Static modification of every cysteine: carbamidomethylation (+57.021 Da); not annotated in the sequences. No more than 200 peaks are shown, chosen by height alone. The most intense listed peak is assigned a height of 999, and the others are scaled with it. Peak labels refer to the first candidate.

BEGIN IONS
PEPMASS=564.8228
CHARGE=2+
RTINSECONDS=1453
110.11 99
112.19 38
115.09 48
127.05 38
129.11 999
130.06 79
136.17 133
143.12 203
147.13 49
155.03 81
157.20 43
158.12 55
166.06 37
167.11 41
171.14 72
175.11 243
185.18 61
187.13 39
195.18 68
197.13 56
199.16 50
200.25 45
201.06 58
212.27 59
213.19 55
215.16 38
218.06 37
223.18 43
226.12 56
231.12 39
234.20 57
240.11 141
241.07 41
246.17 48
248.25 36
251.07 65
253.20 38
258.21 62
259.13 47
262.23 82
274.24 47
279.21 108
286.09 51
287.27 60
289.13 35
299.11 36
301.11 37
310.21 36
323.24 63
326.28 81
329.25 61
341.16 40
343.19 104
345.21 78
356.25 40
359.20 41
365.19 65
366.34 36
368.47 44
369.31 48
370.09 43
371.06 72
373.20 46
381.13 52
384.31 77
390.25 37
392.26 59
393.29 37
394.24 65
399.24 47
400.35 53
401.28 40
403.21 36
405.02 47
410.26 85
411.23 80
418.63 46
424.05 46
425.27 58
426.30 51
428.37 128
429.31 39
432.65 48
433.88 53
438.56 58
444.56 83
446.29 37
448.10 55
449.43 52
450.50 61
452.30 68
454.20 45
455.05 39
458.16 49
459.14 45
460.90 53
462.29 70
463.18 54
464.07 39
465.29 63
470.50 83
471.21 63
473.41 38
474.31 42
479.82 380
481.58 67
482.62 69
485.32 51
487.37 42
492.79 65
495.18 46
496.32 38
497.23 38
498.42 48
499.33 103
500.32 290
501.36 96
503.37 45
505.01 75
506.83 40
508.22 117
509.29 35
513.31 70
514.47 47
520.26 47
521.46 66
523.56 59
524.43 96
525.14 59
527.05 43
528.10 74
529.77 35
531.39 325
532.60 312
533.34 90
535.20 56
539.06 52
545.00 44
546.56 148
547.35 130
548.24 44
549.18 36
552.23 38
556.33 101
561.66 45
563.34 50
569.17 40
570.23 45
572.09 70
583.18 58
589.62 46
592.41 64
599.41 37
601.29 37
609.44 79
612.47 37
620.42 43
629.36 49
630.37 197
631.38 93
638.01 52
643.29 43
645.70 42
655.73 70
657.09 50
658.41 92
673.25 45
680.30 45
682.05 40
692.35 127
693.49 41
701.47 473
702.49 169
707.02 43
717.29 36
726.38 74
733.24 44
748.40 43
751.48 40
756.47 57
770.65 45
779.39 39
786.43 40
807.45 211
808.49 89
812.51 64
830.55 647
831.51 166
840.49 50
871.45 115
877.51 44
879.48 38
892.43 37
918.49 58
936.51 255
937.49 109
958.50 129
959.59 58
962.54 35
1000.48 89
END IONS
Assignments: y1 +R 175.11, y3 +PA 343.19, y5 +ST 531.39, y6 +V 630.37, y7 +A 701.47, y8 +E 830.55, y9 +K 958.50, y9²⁺ 479.82, b2 +GI 171.14, b4 +KE 428.37, b5 +A 499.33, y3-NH3 326.28, y8-H2O 812.51, b4-H2O 410.26, b10-H2O 936.51, a2 143.12, a4 400.35, b4+i 429.31, y6+i 631.38, y7+i 702.49, y8+i 831.51, b10-H2O+i 937.49, y9+i 959.59
Peptide call: GIKEAVSTPAR (99%)
Mods: none
Elemental formula: C48H85N15O16
Matched intensity: 27%
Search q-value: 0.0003
Source protein: Coiled-coil domain-containing protein 50 (Ccdc50, Q810U5)
Position in protein: 155-165
Protein's organism: Mus musculus
Observed mass: 1127.631 Da
Residues whose order the peaks leave open: G1-I2, S7-T8, P9-A10

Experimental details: The material is from Mus musculus. The protease used was trypsin. Fragments were measured at unit resolution, so match them within 0.5 m/z.